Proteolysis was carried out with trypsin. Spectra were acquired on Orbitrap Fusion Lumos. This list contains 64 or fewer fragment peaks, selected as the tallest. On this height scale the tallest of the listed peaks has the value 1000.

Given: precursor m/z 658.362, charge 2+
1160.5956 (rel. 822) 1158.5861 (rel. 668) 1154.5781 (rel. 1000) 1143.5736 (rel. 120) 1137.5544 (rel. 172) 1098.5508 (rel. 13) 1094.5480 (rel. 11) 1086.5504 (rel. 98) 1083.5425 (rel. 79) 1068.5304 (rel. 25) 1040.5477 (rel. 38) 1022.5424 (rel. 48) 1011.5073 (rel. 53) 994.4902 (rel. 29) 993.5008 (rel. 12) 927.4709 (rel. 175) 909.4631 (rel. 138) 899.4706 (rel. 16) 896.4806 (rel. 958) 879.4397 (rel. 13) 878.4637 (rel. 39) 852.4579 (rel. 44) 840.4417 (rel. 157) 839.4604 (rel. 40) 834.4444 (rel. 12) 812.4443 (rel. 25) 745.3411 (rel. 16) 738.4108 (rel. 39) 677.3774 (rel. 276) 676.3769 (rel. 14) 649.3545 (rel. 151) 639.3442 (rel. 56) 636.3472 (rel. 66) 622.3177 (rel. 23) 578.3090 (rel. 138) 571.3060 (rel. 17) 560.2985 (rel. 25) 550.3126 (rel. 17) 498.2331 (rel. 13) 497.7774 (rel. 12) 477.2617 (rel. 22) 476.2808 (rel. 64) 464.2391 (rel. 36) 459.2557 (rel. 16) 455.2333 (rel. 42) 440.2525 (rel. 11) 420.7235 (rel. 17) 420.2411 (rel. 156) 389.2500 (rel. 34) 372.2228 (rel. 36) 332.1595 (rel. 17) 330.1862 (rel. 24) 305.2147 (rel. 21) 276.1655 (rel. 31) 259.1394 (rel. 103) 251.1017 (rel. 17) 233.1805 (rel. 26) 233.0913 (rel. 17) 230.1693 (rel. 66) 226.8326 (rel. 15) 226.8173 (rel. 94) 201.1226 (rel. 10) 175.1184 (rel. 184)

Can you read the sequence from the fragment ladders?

Given a precursor m/z of 658.362 and a charge of 2+, the neutral mass equals 1314.709 Da.

The y ladder begins at 19.018 (water plus a proton) and is read from the C-terminus:
y1 175.1184: +156.1006 = R
y2 276.1655: +101.0471 = T
y3 389.2500: +113.0845 = L/I
y4 476.2808: +87.0308 = S
y5 639.3442: +163.0634 = Y
y6 738.4108: +99.0666 = V
y7 839.4604: +101.0496 = T
y8 896.4806: +57.0202 = G
Interval from the last y ion to the full peptide (MH+): 419.24 = D with the terminal +304.21

From a start of one proton (1.007), the b ions read from the N-terminal end:
b1 420.2411: +419.2338 = D with the terminal +304.21
b2 477.2617: +57.0206 = G
b3 578.3090: +101.0473 = T
b4 677.3774: +99.0684 = V
b5 840.4417: +163.0643 = Y
b6 927.4709: +87.0292 = S
b7 1040.5477: +113.0768 = L/I
Step from the final b ion to the whole peptide (MH+ - H2O): 257.16 = maybe R + T; order not shown

With a calculated mass of 1314.710 Da, (tmtpro)-DGTVYSITR is the matched peptide. The mass differences alone cannot distinguish L from I.

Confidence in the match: 99%
Peak identities: 175.1184 is y1, 201.1226 is int. TV, 233.0913 is int. YS-H2O, 251.1017 is int. YS, 259.1394 is y2-NH3, 276.1655 is y2, 305.2147 is intact tag, 372.2228 is y3-NH3, 389.2500 is y3, 420.2411 is b1, 459.2557 is b2-H2O, 476.2808 is y4, 477.2617 is b2, 550.3126 is a3, 560.2985 is b3-H2O, 578.3090 is b3, 622.3177 is y5-NH3, 639.3442 is y5, 649.3545 is prec-H2O++, 677.3774 is b4, 738.4108 is y6, 812.4443 is a5, 839.4604 is y7, 840.4417 is b5, 878.4637 is y8-H2O, 896.4806 is y8, 899.4706 is a6, 909.4631 is b6-H2O, 927.4709 is b6, 1022.5424 is b7-H2O, 1040.5477 is b7